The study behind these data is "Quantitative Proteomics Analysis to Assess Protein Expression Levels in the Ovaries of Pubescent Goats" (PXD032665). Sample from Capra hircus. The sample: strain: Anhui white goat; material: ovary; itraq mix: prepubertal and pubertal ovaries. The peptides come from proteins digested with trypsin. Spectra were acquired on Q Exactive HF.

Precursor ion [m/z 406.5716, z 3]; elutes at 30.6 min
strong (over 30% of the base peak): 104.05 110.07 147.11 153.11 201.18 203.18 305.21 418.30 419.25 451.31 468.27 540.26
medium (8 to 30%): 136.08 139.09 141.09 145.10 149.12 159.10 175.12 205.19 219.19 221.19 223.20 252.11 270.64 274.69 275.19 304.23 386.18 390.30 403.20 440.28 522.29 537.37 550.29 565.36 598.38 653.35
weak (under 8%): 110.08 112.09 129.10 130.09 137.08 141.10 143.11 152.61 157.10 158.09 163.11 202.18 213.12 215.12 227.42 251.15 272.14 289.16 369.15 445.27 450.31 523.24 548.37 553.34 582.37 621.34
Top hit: [iTRAQ8plex]-LFLHNNR (confidence 99%)
PTMs: an iTRAQ 8-plex tag on the N-terminus
Formula: C48[13C]7H88N17[15N]O13
Precursor error: -4.4 ppm
Backbone bonds with an ion: 6 of 6
Fragment assignments: 110.07 imm. H | 112.09 imm. R-NH3 | 158.09 y1-NH3+ | 175.12 y1+ | 270.64 y4++ | 272.14 y2-NH3+ | 289.16 y2+ | 386.18 y3-NH3+ | 403.20 y3+ | 418.30 b1+ | 523.24 y4-NH3+ | 537.37 a2+ | 540.26 y4+ | 565.36 b2+ | 653.35 y5+